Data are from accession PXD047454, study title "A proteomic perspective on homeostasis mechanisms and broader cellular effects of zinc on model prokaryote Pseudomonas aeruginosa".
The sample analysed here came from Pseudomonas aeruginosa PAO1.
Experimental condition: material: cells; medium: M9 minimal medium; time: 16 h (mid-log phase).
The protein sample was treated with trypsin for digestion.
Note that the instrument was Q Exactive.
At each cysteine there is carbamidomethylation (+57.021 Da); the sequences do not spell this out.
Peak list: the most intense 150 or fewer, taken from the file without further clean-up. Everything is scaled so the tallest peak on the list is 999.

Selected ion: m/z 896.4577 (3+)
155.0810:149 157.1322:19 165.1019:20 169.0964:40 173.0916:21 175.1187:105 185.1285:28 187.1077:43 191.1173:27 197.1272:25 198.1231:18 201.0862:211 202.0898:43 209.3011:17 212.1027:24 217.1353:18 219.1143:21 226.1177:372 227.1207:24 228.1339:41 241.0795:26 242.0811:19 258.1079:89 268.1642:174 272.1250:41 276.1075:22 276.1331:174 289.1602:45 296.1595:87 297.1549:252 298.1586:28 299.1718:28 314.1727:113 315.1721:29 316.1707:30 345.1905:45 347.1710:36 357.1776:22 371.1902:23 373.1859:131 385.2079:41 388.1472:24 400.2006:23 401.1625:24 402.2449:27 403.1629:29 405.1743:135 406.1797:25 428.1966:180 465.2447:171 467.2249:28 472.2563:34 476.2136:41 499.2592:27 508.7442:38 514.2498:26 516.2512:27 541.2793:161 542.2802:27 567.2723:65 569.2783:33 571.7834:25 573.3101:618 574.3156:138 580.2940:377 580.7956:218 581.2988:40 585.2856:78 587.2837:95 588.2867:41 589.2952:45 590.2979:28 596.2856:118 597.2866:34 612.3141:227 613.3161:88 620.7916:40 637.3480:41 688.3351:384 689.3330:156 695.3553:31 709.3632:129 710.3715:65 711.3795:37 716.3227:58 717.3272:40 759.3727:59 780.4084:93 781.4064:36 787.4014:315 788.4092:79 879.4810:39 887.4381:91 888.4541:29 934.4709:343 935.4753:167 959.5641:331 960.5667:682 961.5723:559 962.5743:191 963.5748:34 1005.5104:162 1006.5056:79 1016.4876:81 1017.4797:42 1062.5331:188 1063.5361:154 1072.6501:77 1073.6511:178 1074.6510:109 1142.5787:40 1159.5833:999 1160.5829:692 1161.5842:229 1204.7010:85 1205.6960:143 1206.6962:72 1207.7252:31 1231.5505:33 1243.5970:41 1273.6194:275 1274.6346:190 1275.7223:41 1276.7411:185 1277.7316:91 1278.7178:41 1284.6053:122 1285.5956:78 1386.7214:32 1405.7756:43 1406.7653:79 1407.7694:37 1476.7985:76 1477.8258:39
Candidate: VSVPQAMLAFQELNPGAFVDGNINR - 99%
PTMs: none | Calculated mass: 2686.3537 Da | Bonds covered: 13 of 24 | Protein: Motility hub protein FimV (fimV, Q9HZA6) | Residues: 196-220 | Taxon: Pseudomonas aeruginosa | Neutral mass: 2686.351 Da
Peak assignments:
- internal PG, 155.0810
- internal LA-CO, 157.1322
- b2-H2O, 169.0964
- y1, 175.1187
- internal LA, 185.1285
- b2, 187.1077
- internal AF-CO, 191.1173
- internal VP, 197.1272
- internal PQ-CO, 198.1231
- internal NP, 212.1027
- internal AF, 219.1143
- internal PQ, 226.1177
- internal PQ isotope, 227.1207
- internal LN, 228.1339
- internal QE, 258.1079
- b3-H2O, 268.1642
- internal VDG, 272.1250
- internal FQ, 276.1331
- y2, 289.1602
- internal PQA, 297.1549
- internal PQA isotope, 298.1586
- internal AML, 316.1707
- internal AFQ, 347.1710
- internal ELN, 357.1776
- internal QEL, 371.1902
- internal PGAF, 373.1859
- y3, 402.2449
- internal FQE, 405.1743
- internal FQE isotope, 406.1797
- internal PQAM, 428.1966
- internal PGAFV, 472.2563
- internal AFQE, 476.2136
- y4-NH3, 499.2592
- internal PQAML, 541.2793
- internal PQAML isotope, 542.2802
- y11-NH3^2, 571.7834
- y5, 573.3101
- y5 isotope, 574.3156
- y11^2, 580.2940
- y11^2 isotope, 580.7956
- y11^2 2nd isotope, 581.2988
- internal PGAFVD, 587.2837
- internal PGAFVD isotope, 588.2867
- internal PQAMLA, 612.3141
- internal PQAMLA isotope, 613.3161
- y6, 688.3351
- y6 isotope, 689.3330
- b7-H2O, 695.3553
- y7, 787.4014
- y7 isotope, 788.4092
- b9-H2O, 879.4810
- y16-NH3^2, 887.4381
- y8, 934.4709
- y8 isotope, 935.4753
- y9, 1005.5104
- y9 isotope, 1006.5056
- y10, 1062.5331
- y10 isotope, 1063.5361
- y11, 1159.5833
- y11 isotope, 1160.5829
- y11 2nd isotope, 1161.5842
- y12, 1273.6194
- y13, 1386.7214